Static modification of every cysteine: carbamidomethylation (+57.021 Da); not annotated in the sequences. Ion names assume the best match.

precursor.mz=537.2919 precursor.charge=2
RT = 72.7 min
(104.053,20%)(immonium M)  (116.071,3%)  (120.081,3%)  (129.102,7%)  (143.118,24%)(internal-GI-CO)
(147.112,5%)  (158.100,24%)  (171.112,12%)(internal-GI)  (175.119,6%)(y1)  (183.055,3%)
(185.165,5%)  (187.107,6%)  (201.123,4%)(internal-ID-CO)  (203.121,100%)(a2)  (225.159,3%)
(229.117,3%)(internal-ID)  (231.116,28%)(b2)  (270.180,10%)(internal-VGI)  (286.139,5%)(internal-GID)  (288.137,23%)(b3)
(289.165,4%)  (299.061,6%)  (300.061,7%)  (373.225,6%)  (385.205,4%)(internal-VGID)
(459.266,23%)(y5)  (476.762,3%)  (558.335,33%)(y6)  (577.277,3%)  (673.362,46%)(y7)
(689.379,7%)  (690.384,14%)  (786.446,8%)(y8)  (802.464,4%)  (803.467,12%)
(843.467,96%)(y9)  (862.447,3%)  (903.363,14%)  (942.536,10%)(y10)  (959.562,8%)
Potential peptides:
- MVGIDVGLGGR | firm
Modifications: none; Monoisotopic mass: 1072.5699 Da; Mass error: -0.6 ppm; Bond coverage: 7 of 10; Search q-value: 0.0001; Observed mass: 1072.569 Da; Residues whose order the peaks leave open: G7-G10

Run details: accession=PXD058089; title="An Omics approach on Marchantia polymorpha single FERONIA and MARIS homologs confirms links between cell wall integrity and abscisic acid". Species of origin: Marchantia polymorpha. Experimental condition: run type: fraction series; material: thallus with rhizoids; pooled conditions: Tak-1, Tak-2, Mpfer-1, Mpmri-1; extract: strong cation exchange fractionation; fraction: SCX fraction 7. Proteolytic enzyme: trypsin. Acquisition: HCD on Q Exactive Plus.